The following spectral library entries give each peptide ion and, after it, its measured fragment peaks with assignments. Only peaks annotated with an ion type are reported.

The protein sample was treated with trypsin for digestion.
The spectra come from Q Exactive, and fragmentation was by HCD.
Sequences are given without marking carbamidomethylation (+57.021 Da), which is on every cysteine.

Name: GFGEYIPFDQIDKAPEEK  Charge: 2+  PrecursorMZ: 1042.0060
[120.081, 36] <F immonium>,
[129.102, 17] <y1-H2O>,
[136.076, 38] <Y immonium>,
[147.112, 12] <y1>,
[177.103, 24] <a2>,
[187.071, 25] <GE internal>,
[205.097, 17] <b2>,
[262.119, 19] <b3>,
[276.156, 22] <y2>,
[293.113, 15] <EY internal>,
[334.141, 22] <FGE internal>,
[350.135, 52] <GEY internal>,
[391.163, 36] <b4>,
[488.214, 28] <PFDQ internal>,
[502.253, 59] <y4>,
[526.231, 29] <a5>,
[536.220, 15] <b5-H2O>,
[554.225, 29] <b5>,
[573.290, 23] <y5>,
[667.306, 20] <b6>,
[701.382, 25] <y6>,
[708.847, 21] <y12^2>,
[716.330, 17] <PFDQID internal>,
[798.407, 16] <y7-H2O>,
[816.410, 21] <y7>,
[1416.695, 100] <y12>
P(correct): 99%

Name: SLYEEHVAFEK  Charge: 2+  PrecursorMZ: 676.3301
[120.081, 12] <F immonium>,
[129.102, 20] <y1-H2O>,
[130.086, 17] <y1-NH3>,
[136.076, 68] <Y immonium>,
[147.113, 20] <y1>,
[173.129, 100] <a2>,
[191.118, 2] <AF-CO internal>,
[201.123, 22] <b2>,
[209.140, 2] <HV-CO internal>,
[219.113, 3] <AF internal>,
[237.135, 5] <HV internal>,
[249.098, 3] <EH-H2O internal>,
[258.145, 10] <y2-H2O>,
[265.118, 10] <YE-CO internal>,
[267.108, 6] <EH internal>,
[276.155, 9] <y2>,
[277.118, 2] <FE internal>,
[293.113, 11] <YE internal>,
[308.171, 3] <HVA internal>,
[348.168, 2] <EHV-H2O internal>,
[364.187, 4] <b3>,
[365.697, 2] <y6^2>,
[366.175, 5] <EHV internal>,
[378.142, 3] <EEH-H2O internal>,
[396.151, 7] <EEH internal>,
[421.211, 2] <y7-H2O^2>,
[422.157, 3] <YEE internal>,
[423.224, 9] <y3>,
[437.216, 3] <EHVA internal>,
[455.238, 2] <HVAF internal>,
[485.732, 2] <y8-H2O^2>,
[494.261, 21] <y4>,
[559.214, 7] <YEEH internal>,
[576.272, 9] <y9^2>,
[593.329, 11] <y5>,
[730.392, 17] <y6>,
[759.327, 6] <b6>,
[841.422, 3] <y7-H2O>,
[858.400, 5] <b7>,
[859.428, 14] <y7>,
[929.434, 4] <b8>,
[970.468, 3] <y8-H2O>,
[988.472, 15] <y8>,
[1151.536, 18] <y9>
P(correct): 99%

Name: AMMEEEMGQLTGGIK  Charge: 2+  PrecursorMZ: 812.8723
[129.102, 70] <y1-H2O>,
[130.086, 33] <y1-NH3>,
[147.113, 54] <y1>,
[175.090, 100] <a2>,
[203.084, 91] <b2>,
[204.090, 12] <b2 isotope>,
[233.095, 25] <ME-CO internal>,
[241.081, 18] <EE-H2O internal>,
[259.092, 39] <EE internal>,
[261.090, 82] <ME internal>,
[317.218, 16] <y3>,
[334.126, 21] <b3>,
[370.126, 14] <EEE-H2O internal>,
[372.122, 14] <MEE-H2O internal>,
[374.238, 68] <y4>,
[388.136, 19] <EEE internal>,
[390.134, 44] <MEE internal>,
[392.133, 19] <MME internal>,
[475.287, 70] <y5>,
[588.369, 50] <y6>,
[716.436, 15] <y7>,
[773.447, 100] <y8>,
[904.491, 87] <y9>,
[1033.535, 73] <y10>,
[1144.560, 15] <y11-H2O>,
[1162.582, 61] <y11>,
[1291.618, 47] <y12>,
[1422.641, 15] <y13>
P(correct): 99%

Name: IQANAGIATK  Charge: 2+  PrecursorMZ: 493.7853
[129.066, 5] <AG internal>,
[129.103, 52] <y1-H2O>,
[130.086, 26] <y1-NH3>,
[143.118, 7] <GI-CO internal>,
[147.113, 37] <y1>,
[155.082, 12] <AT-H2O internal>,
[158.093, 8] <AN-CO internal>,
[171.114, 4] <GI internal>,
[172.108, 4] <QA-CO internal>,
[173.093, 7] <AT internal>,
[186.087, 20] <AN internal>,
[200.103, 10] <QA internal>,
[214.156, 7] <a2>,
[225.123, 33] <b2-NH3>,
[230.150, 10] <y2-H2O>,
[242.150, 65] <b2>,
[243.109, 12] <NAG internal>,
[248.161, 37] <y2>,
[257.126, 7] <ANA internal>,
[285.194, 4] <a3>,
[301.189, 7] <y3-H2O>,
[313.189, 12] <b3>,
[314.146, 26] <QAN internal>,
[319.198, 66] <y3>,
[356.193, 4] <NAGI internal>,
[385.184, 5] <QANA internal>,
[399.236, 13] <a4>,
[410.203, 13] <b4-NH3>,
[427.232, 10] <b4>,
[428.238, 27] <y9-H2O^2>,
[432.284, 13] <y4>,
[470.275, 4] <a5>,
[481.245, 7] <b5-NH3>,
[489.304, 36] <y5>,
[498.271, 7] <b5>,
[537.279, 8] <b6-H2O>,
[538.266, 9] <b6-NH3>,
[560.342, 32] <y6>,
[657.358, 7] <y7-NH3>,
[674.384, 27] <y7>,
[727.418, 8] <y8-H2O>,
[745.421, 100] <y8>,
[855.473, 4] <y9-H2O>,
[856.456, 30] <y9-NH3>,
[873.486, 14] <y9>
P(correct): 99%